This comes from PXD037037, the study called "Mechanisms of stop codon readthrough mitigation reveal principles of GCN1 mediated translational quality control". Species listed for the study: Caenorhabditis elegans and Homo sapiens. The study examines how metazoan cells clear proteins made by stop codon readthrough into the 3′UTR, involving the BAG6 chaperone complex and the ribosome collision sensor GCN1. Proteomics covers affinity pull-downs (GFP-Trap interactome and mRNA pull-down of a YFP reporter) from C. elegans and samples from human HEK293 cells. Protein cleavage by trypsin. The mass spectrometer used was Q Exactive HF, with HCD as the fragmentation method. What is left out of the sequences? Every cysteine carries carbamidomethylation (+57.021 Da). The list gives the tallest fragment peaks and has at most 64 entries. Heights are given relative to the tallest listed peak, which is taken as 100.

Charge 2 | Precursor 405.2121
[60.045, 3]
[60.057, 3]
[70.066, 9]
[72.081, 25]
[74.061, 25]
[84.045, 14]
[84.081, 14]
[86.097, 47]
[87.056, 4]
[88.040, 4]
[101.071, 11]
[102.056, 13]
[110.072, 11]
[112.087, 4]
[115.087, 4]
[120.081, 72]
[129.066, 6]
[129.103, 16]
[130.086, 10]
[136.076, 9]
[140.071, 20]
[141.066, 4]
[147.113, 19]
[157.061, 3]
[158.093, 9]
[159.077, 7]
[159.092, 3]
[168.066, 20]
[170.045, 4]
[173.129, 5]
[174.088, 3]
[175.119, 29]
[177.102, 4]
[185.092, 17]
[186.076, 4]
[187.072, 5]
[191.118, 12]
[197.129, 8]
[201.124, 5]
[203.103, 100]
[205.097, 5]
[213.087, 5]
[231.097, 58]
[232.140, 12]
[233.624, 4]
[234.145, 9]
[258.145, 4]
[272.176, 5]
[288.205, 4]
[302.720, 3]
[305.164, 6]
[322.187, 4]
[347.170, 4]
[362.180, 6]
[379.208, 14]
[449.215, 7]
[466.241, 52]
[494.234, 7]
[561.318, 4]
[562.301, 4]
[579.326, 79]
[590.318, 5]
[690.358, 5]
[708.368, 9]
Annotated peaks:
175.119 → y1
322.187 → y2
379.208 → y3
466.241 → y4
233.624 → y4++
579.326 → y5
708.368 → y6
231.097 → b2
158.093 → y1-NH3
305.164 → y2-NH3
362.180 → y3-NH3
449.215 → y4-NH3
561.318 → y5-H2O
562.301 → y5-NH3
690.358 → y6-H2O
213.087 → b2-H2O
74.061 → a1
203.103 → a2
173.129 → internal-LS-CO
177.102 → internal-GF-CO
201.124 → internal-LS
205.097 → internal-GF
258.145 → internal-LSG
60.045 → S immonium
84.045 → E-H2O immonium
86.097 → L/I immonium
102.056 → E immonium
112.087 → R-NH3 immonium
120.081 → F immonium
Peptide matches:
1. TELSGFR: 99%
Monoisotopic mass: 808.4079 Da
Precursor mass error: +2.1 ppm
Share of listed intensity explained: 66%
Bonds covered: 6 of 6
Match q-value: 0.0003
Taxon: Caenorhabditis elegans
Measured neutral mass: 808.410 Da